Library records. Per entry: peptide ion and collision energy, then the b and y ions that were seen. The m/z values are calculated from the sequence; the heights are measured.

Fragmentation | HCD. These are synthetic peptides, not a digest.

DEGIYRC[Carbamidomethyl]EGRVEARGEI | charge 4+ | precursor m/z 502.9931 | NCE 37
132.102 13 y1
245.077 14 b2
302.098 5 b3
477.909 8 y12^3
493.773 21 y9^2
532.263 39 y13^3
545.304 8 y5
569.958 11 y14^3
588.965 100 y15^3
631.979 9 y16^3
638.309 6 y11^2
674.347 6 y6
716.360 3 y12^2
732.830 4 b12^2
773.415 5 y7

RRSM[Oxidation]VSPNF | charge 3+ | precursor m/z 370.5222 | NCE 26
166.086 13 y1
200.624 1 b3^2
274.142 1 b4^2
280.129 1 y2
323.676 7 b5^2
367.192 100 b6^2
415.719 1 b7^2
472.740 44 b8^2
646.345 1 b5

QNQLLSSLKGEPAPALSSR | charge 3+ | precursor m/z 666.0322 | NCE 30
175.119 37 y1
243.109 26 b2
315.682 54 y6^2
371.167 12 b3
399.727 11 y8^2
464.248 21 y9^2
484.251 10 b4
533.304 17 y5
556.807 21 y11^2
630.357 96 y6
656.865 35 y13^2
700.381 46 y14^2
701.394 20 y7
756.923 39 y15^2
798.447 100 y8
813.465 45 y16^2
877.494 24 y17^2
934.515 13 y18^2
984.511 56 y10

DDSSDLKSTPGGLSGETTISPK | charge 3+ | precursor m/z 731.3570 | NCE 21
231.061 18 b2
244.166 19 y2
318.093 8 b3
331.198 34 y3
444.282 6 y4
460.240 26 y9^2
516.782 11 y10^2
520.152 7 b5
545.329 6 y5
580.757 27 b12^2
622.330 81 y13^2
633.236 8 b6
637.299 40 b13^2
646.377 25 y6
680.815 38 b14^2
709.326 8 b15^2
773.847 10 b16^2
775.420 15 y7
780.417 10 y16^2
832.441 75 y8
836.959 5 y17^2
848.363 6 b8
894.473 12 y18^2
919.473 100 y9
937.989 24 y19^2
949.411 36 b9
974.953 7 b20^2
981.505 28 y20^2
1032.557 4 y10
1089.579 5 y11
1103.485 4 b11
1146.600 5 y12
1160.507 30 b12
1243.653 7 y13
1273.591 12 b13

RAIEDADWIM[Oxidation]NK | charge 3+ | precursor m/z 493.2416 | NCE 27
131.081 1 y2^2
147.113 34 y1
228.146 3 b2
235.640 3 b4^2
261.156 17 y2
293.153 6 b5^2
328.672 3 b6^2
341.230 30 b3
354.181 23 y5^2
408.191 75 y3
411.694 4 y6^2
447.213 5 y7^2
470.272 28 b4
479.225 5 b8^2
521.275 99 y4
535.767 1 b9^2
585.299 100 b5
609.285 1 b10^2
656.336 38 b6
666.306 1 b11^2
707.354 35 y5
771.363 88 b7
822.381 19 y6
893.419 1 y7
957.442 15 b8
1008.445 1 y8
1070.526 1 b9

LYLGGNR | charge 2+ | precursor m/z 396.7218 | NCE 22
175.119 1 y1
258.648 5 y5^2
277.155 39 b2
289.162 1 y2
340.180 2 y6^2
346.183 3 y3
390.239 3 b3
403.205 40 y4
447.260 1 b4
516.289 100 y5
679.352 13 y6